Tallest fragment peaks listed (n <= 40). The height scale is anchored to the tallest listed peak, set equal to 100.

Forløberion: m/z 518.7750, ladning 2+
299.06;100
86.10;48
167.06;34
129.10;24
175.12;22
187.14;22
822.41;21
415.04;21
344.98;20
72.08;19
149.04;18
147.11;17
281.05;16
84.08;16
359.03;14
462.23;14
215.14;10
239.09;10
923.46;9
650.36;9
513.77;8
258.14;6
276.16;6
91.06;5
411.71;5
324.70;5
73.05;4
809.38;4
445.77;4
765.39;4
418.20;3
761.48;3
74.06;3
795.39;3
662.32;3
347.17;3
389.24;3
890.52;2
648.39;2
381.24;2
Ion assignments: 147.11 y1; 276.16 y2; 650.36 y5; 765.39 y6; 822.41 y7; 411.71 y7^2+; 923.46 y8; 462.23 y8^2+; 215.14 b2; 129.10 y1-18; 258.14 y2-18; 187.14 a2; 74.06 imm. T; 84.08 imm. K-17; 86.10 imm. L/I
Potential peptides:
#1 LTGDAFREK, 99%
Elemental formula: C45H73N13O15
Explained intensity: 39%
Backbone bonds with an ion: 6 of 8
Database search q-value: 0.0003
Protein match: Thioredoxin domain-containing protein 12 (Txndc12, Q9CQU0)
Species: Mus musculus
Residues whose order the peaks leave open: A5-R7

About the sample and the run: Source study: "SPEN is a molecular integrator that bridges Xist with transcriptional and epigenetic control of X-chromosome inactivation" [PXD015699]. Derived from Mus musculus. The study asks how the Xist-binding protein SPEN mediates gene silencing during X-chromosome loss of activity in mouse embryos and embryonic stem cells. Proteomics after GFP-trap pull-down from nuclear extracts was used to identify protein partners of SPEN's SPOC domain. Sample conditions: material: nuclear extract; extract: GFP-trap immunoprecipitate. The digesting enzyme was trypsin. Measured on Q Exactive HF-X (HCD).